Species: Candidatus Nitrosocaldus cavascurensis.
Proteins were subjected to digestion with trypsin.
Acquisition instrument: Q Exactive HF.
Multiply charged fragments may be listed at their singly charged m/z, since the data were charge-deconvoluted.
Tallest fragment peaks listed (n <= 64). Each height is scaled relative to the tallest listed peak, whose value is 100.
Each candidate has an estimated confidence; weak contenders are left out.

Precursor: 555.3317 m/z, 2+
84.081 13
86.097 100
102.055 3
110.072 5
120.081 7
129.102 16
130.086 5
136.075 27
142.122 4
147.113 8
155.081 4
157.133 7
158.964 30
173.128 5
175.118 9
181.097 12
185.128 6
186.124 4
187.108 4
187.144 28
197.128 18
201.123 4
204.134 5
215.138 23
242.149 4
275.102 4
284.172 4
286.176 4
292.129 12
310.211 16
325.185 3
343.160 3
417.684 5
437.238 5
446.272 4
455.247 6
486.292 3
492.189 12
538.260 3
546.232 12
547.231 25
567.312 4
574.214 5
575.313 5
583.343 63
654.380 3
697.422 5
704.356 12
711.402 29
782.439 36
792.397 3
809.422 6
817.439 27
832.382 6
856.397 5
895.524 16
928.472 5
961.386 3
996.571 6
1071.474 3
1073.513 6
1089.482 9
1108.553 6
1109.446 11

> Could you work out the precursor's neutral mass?
From (m/z − 1.00728) × 2 we get 1108.649 Da.

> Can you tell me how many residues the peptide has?
Peptide length = 11 residues.

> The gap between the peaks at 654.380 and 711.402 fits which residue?
That is a gap of 57.022, so it matches glycine (G) (residue mass 57.021).

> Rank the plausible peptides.
* ITLAGAPPLEK - very strong, 99%

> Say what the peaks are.
84.081 is imm. K-NH3 | 86.097 is imm. L/I | 102.055 is imm. E | 129.102 is y1-H2O | 130.086 is y1-NH3 | 147.113 is y1 | 157.133 is int. LA-CO | 185.128 is int. LA | 187.144 is a2 | 197.128 is b2-H2O | 215.138 is b2 | 242.149 is int. LAG | 286.176 is int. TLA | 310.211 is b3-H2O | 437.238 is int. PPLE | 486.292 is y4 | 583.343 is y5 | 654.380 is y6 | 711.402 is y7 | 782.439 is y8 | 895.524 is y9 | 996.571 is y10

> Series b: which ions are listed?
b2.

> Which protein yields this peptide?
Uncharacterized protein (NCAV_1259, A0A2K5ARZ8), residues 74 to 84.

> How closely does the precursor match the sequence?
Taking 555.3319 as the calculated m/z, the error equals -0.3 ppm.

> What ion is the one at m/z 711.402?
What appears at m/z 711.402 is y7, namely the last 7 residues (GAPPLEK), charge 1+.